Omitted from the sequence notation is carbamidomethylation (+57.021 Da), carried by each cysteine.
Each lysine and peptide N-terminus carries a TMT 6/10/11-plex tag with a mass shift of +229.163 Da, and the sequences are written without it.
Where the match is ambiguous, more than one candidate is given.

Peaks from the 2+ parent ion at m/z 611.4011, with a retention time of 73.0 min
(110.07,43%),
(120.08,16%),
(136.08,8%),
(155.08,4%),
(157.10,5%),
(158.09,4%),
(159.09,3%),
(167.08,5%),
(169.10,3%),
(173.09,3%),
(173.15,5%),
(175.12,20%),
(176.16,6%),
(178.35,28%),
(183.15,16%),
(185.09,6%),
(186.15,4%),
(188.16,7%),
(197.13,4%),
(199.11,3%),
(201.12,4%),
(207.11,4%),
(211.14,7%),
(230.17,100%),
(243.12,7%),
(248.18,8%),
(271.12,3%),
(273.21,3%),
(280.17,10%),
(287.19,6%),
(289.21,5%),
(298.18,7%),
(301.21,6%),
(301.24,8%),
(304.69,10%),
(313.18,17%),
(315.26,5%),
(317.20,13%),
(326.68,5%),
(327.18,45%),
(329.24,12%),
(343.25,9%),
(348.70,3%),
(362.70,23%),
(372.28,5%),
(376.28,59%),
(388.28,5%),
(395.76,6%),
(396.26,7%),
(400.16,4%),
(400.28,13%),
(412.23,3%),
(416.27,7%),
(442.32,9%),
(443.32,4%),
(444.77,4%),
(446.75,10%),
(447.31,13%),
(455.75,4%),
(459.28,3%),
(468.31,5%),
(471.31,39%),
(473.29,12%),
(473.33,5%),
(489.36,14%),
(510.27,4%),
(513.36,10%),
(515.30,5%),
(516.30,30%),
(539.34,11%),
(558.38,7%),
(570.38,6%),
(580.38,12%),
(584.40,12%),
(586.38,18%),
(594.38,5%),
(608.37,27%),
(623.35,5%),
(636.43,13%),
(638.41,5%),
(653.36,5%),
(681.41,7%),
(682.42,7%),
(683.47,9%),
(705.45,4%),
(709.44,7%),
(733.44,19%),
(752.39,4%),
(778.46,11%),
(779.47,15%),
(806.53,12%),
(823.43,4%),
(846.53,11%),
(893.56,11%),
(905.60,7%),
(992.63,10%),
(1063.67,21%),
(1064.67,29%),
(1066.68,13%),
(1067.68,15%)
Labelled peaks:
230.17 intact tag
376.28 y1
733.44 b5
586.38 b4
120.08 imm. F
489.36 y2
317.20 b1
636.43 y3
806.53 y5
473.29 b3
846.53 b6
905.60 y6
558.38 a4
416.27 b2
388.28 a2
289.21 a1
705.45 a5
Peptide: SVGLFIK - highly likely
Monoisotopic mass: 1220.7898 Da
Error: -1.8 ppm
Share of listed intensity explained: 28%
Bonds covered: 6 of 6
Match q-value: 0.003
Organism: Mus musculus
Neutral mass: 1220.788 Da
Probable second peptide in the scan: GIAHPISFPSFAK [z=3] - b2 400.28, y2 447.31, b3 471.31, y3 594.38, b4 608.37, y4 681.41, y5 778.46

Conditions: Species listed for the study: Homo sapiens and Mus musculus. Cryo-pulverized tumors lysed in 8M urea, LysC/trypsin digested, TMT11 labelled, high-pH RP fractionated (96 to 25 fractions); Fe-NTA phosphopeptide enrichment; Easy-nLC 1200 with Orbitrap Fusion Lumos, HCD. The sample: material: patient-derived xenograft tumor; clinical group: ER-positive breast cancer; fraction: 05. Proteins were digested with trypsin. Tandem mass spectra were obtained by HCD.